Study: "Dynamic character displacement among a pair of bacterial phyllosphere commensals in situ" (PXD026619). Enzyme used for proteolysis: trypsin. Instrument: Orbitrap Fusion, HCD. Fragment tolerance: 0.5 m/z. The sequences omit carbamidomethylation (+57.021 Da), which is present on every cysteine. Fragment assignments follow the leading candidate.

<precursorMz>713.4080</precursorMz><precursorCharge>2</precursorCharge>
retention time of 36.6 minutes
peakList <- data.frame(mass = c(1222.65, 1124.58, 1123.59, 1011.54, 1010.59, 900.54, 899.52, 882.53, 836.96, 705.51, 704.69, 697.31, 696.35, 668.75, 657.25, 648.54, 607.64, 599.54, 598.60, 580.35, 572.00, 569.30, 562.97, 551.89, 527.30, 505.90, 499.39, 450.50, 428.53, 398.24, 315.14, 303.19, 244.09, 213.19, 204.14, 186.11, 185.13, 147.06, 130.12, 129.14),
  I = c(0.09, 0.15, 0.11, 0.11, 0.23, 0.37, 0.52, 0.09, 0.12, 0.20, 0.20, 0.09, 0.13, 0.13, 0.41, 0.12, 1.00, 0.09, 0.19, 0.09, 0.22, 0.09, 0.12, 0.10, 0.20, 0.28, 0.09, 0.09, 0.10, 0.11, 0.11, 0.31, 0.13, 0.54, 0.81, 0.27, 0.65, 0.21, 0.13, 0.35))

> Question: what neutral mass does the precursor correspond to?
The value is 1424.801 Da, the product of (m/z − 1.00728) and 2.

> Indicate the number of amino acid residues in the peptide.
The peptide is 13 residues long.

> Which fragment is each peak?
147.06 y1; 204.14 y2; 303.19 y3; 899.52 y8; 450.50 y8++; 572.00 y10++; 607.64 y11++; 657.25 y12++; 213.19 b2; 398.24 b4; 527.30 b5; 1123.59 b10; 1222.65 b11; 129.14 y1-H2O; 882.53 y8-NH3; 1124.58 y10-H2O; 185.13 a2; 499.39 a5; 505.90 b9++ or y9-H2O++; 1010.59 b9 or y9-H2O; 704.69 precursor-H2O++; 900.54 y8 isotope

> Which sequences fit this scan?
1. LVANEPTRELVGK (almost certain, 99%)

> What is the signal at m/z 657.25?
m/z 657.25 is labelled y12++, which refers to the last 12 residues (VANEPTRELVGK), charge 2+.